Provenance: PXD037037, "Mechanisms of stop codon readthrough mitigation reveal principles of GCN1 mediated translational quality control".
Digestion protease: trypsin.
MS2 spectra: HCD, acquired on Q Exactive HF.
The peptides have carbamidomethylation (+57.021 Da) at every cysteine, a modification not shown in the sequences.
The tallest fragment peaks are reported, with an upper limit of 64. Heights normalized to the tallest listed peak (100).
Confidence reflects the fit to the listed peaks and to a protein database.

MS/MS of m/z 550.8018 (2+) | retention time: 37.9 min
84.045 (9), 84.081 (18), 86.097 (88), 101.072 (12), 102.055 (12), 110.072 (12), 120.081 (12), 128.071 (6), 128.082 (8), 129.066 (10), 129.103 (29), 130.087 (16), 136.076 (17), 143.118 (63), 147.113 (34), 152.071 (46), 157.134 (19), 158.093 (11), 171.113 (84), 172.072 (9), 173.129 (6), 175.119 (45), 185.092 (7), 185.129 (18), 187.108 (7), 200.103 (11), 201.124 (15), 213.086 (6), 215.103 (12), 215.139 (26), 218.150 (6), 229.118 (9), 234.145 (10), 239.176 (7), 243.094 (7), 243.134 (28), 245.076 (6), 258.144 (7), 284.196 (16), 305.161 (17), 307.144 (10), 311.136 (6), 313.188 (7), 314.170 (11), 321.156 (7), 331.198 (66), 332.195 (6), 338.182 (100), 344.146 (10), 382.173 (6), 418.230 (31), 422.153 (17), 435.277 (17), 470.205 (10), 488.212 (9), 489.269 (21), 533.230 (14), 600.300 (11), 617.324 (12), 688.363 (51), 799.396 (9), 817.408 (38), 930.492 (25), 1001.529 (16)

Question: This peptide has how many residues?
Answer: The peptide has 11 residues.

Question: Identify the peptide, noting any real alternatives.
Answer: VALEAQASPSK
Probability correct: 99%

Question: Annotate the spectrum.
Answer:
m/z 84.045: immonium E-H2O
m/z 84.081: immonium K-NH3
m/z 86.097: immonium L/I
m/z 101.072: immonium Q
m/z 102.055: immonium E
m/z 129.103: y1-H2O
m/z 130.087: y1-NH3
m/z 143.118: a2
m/z 147.113: y1
m/z 157.134: int AL-CO
m/z 171.113: b2
m/z 185.092: int SP
m/z 185.129: int AL
m/z 200.103: int AQ
m/z 215.139: int LE-CO
m/z 234.145: y2
m/z 243.134: int LE
m/z 284.196: b3
m/z 313.188: y3-H2O
m/z 314.170: y3-NH3
m/z 331.198: y3
m/z 418.230: y4
m/z 489.269: y5
m/z 600.300: y6-NH3
m/z 617.324: y6
m/z 688.363: y7
m/z 799.396: y8-H2O
m/z 817.408: y8
m/z 930.492: y9
m/z 1001.529: y10

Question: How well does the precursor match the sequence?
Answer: The expected m/z is 550.8009, making the error +1.6 ppm.

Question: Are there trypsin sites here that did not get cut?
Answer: No.